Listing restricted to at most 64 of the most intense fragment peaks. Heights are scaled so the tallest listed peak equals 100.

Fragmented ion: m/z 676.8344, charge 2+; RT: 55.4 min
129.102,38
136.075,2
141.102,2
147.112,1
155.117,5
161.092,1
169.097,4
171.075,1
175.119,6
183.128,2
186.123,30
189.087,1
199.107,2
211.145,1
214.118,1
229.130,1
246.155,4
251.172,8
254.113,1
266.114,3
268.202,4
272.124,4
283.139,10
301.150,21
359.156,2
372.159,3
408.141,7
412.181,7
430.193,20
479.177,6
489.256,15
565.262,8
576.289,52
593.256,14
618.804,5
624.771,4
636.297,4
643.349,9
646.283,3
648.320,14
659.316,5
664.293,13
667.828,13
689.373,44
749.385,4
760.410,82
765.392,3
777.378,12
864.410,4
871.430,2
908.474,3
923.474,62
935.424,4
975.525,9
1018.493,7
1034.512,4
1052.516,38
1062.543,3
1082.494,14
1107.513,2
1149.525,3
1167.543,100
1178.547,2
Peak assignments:
ion	m/z
Y immonium	136.075
b2-NH3	169.097
y1	175.119
b2	186.123
y2-NH3	229.130
y2	246.155
b3-H2O	283.139
b3	301.150
internal DEY	408.141
b4-H2O	412.181
b4	430.193
internal DEYA	479.177
y4	489.256
a5	565.262
y5	576.289
b5	593.256
a6	636.297
b6-H2O	646.283
y11^2	648.320
b6	664.293
p-H2O^2	667.828
y6	689.373
a7	749.385
y7	760.410
b7	777.378
b8	864.410
y8	923.474
y9-H2O	1034.512
y9	1052.516
b10	1107.513
y10-H2O	1149.525
y10	1167.543
b11	1178.547
Proposed peptide: GKDEYAISGWAR (99%)
Mods: none; Elemental formula: C60H89N17O19; Precursor error: +1.6 ppm; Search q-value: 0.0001; Measured neutral mass: 1351.654 Da; Order not shown by the fragments: G9-W10

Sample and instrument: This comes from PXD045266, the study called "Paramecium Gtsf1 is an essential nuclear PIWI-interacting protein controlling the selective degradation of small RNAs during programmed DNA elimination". The sample originates from Paramecium triaurelia. Sample details: strain: 51; material: whole cells; time: about 1.5 h before onset of autogamy; extract: anti-FLAG immunoprecipitation. Digestion was done with trypsin. Data acquired on LTQ Orbitrap Elite.